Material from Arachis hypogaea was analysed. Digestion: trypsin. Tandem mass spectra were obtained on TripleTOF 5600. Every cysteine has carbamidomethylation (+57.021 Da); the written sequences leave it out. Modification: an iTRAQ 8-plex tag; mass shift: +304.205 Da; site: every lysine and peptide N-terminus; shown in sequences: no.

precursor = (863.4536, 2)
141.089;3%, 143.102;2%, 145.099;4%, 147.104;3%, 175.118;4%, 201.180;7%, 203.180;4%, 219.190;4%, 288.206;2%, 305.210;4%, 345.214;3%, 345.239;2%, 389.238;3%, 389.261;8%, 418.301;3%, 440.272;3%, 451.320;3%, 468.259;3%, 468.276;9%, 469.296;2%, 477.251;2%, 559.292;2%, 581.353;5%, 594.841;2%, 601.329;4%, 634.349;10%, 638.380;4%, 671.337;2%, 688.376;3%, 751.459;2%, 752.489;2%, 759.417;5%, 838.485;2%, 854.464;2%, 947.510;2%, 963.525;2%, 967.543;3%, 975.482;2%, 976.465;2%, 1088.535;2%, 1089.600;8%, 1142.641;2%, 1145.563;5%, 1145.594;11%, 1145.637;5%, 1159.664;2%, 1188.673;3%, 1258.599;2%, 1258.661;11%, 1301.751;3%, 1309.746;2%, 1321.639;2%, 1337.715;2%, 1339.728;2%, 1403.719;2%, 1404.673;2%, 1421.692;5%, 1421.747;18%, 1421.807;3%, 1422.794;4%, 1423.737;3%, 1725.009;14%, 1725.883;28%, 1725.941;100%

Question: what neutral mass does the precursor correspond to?
1724.893 Da, found by subtracting 1.00728 from the m/z and multiplying the difference by 2.

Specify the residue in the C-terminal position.
R, that is, arginine.

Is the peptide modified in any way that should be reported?
No.

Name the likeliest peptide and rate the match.
YIGLSEASPDTIR
P(correct): 99%

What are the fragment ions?
175.12 is y1, 288.21 is y2, 601.33 is y5, 688.38 is y6, 975.48 is y9, 1145.59 is y11, 1258.66 is y12, 468.28 is b1, 581.35 is b2, 638.38 is b3, 751.46 is b4, 838.49 is b5, 967.54 is b6, 1337.72 is b10, 671.34 is y6-NH3, 854.46 is p-H2O 2+, 1725.94 is p, 305.21 is intact tag

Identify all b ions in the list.
b1, b2, b3, b4, b5, b6 and b10.